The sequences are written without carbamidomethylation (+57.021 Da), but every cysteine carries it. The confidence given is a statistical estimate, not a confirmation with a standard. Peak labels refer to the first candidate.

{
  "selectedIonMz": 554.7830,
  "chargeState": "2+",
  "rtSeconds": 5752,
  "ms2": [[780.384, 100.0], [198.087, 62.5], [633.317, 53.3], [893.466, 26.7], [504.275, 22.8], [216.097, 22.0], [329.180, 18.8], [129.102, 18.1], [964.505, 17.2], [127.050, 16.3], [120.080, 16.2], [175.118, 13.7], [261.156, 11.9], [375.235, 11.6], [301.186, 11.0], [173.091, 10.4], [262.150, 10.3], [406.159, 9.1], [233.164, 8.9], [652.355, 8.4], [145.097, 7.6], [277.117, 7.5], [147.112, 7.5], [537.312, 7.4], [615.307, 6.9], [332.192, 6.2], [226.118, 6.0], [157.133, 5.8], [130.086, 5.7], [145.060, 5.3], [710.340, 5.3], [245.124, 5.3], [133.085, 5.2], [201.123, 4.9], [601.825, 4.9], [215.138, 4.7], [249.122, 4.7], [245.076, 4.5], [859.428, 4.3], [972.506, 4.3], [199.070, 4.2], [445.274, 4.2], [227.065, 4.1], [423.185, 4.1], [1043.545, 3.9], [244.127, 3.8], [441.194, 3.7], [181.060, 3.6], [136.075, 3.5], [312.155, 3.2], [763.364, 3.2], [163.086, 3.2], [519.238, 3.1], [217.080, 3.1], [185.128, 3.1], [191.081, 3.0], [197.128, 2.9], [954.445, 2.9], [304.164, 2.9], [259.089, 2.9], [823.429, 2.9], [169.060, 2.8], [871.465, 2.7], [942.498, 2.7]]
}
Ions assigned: 175.118 -> y1 +R; 262.150 -> y2 +S; 375.235 -> y3 +I; 504.275 -> y4 +E; 633.317 -> y5 +E; 780.384 -> y6 +F; 893.466 -> y7 +L; 964.505 -> y8 +A; 145.060 -> b1 +[+43.0058]-T; 216.097 -> b2 +A; 329.180 -> b3 +L; 245.124 -> y2-NH3; 244.127 -> y4-NH3++; 615.307 -> y5-H2O; 763.364 -> y6-NH3; 198.087 -> b2-H2O; 301.186 -> a3; 157.133 -> int. AL-CO; 185.128 -> int. AL; 201.123 -> int. IS; 249.122 -> int. FE-CO; 259.089 -> int. EE; 277.117 -> int. FE; 406.159 -> int. FEE; 120.080 -> imm. F
ID: [+43.0058]-TALFEEISR
ID confidence: secure, 99%
Could also be: n/a
Mods: carbamylation on the N-terminus; Molecular formula: C48H77N13O17; Neutral mass: 1107.551 Da

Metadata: The sample derives from Homo sapiens. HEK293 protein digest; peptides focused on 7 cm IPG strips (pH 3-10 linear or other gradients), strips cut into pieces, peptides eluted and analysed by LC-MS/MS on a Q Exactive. The enzyme used for digestion was trypsin. Spectra were acquired by HCD fragmentation.